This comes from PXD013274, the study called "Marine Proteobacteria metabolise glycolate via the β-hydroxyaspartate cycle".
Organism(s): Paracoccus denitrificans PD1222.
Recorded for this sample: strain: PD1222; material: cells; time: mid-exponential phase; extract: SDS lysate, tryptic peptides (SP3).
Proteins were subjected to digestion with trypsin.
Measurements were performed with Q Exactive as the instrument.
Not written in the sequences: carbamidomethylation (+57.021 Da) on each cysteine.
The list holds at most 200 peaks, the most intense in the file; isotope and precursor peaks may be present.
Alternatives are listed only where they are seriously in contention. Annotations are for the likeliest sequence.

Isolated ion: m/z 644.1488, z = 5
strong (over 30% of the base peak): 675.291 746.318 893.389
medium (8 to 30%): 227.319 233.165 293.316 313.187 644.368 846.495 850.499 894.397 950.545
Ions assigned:
- 313.187: internal IQA
- 675.291: b6
- 746.318: b7
- 846.495: y7
- 893.389: b8
- 894.397: b8 iso1
Sequence: HHEGDVAFIQALAELLNRNELTELTVKR
Confidence in the match: 0.60
Close rivals: something else (0.40)
Observed mass: 3215.708 Da